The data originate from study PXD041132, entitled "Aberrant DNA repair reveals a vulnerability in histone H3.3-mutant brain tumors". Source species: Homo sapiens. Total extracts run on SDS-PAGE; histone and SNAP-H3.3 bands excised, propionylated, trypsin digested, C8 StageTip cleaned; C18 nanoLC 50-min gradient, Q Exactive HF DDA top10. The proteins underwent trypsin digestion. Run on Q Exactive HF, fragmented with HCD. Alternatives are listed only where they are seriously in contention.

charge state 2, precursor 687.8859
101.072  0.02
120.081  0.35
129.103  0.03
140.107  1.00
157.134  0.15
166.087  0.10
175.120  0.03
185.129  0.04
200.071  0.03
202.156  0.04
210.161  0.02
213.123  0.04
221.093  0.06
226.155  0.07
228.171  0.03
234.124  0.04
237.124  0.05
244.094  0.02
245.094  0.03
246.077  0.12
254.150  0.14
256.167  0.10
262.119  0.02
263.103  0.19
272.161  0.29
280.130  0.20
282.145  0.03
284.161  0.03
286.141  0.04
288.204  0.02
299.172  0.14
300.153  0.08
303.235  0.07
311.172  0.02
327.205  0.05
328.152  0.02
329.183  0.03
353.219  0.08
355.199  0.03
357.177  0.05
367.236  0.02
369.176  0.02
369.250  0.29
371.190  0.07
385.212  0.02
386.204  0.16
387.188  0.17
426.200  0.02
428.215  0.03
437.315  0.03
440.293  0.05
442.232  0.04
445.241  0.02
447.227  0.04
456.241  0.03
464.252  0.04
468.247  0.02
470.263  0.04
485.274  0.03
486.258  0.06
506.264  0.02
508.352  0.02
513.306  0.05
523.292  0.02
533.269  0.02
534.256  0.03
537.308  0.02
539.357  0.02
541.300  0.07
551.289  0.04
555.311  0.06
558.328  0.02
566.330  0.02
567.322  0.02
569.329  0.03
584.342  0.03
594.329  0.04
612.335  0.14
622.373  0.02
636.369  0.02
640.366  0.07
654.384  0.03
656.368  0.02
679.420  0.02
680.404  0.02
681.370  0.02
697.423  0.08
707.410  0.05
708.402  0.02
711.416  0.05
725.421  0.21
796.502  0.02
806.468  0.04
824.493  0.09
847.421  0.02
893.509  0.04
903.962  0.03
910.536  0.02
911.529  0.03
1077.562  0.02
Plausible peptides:
1. LAK(prop)ADGIVSK(prop)NF (0.90)
Modifications: propionylation on K3 and propionylation on K10
Monoisotopic mass: 1373.7555 Da
Precursor error: +1.3 ppm
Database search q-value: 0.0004
Protein match: Small ribosomal subunit protein eS21 (RPS21, P63220)
Location: 72-83
Measured neutral mass: 1373.757 Da
Order not fixed by the main ion series: L1-A2
Peak assignments: 120.081 [F immonium]; 157.134 [a2]; 166.087 [y1]; 185.129 [b2]; 244.094 [int. ADG]; 262.119 [y2-H2O]; 263.103 [y2-NH3]; 280.130 [y2]; 286.141 [int. DGI]; 327.205 [int. AK(prop)A]; 357.177 [int. ADGI]; 369.250 [b3]; 385.212 [int. DGIV]; 386.204 [int. SK(prop)N]; 428.215 [int. K(prop)ADG]; 440.293 [b4]; 442.232 [int. AK(prop)AD]; 447.227 [y3-NH3]; 464.252 [y3]; 468.247 [y8^2]; 485.274 [int. VSK(prop)N]; 533.269 [y4-H2O]; 534.256 [y4-NH3]; 537.308 [b5-H2O]; 551.289 [y4]; 555.311 [b5]; 584.342 [a6]; 594.329 [b6-H2O]; 612.335 [b6]; 697.423 [a7]; 707.410 [b7-H2O]; 708.402 [b7-NH3]; 725.421 [b7]; 824.493 [b8]; 893.509 [b9-H2O]; 911.529 [b9]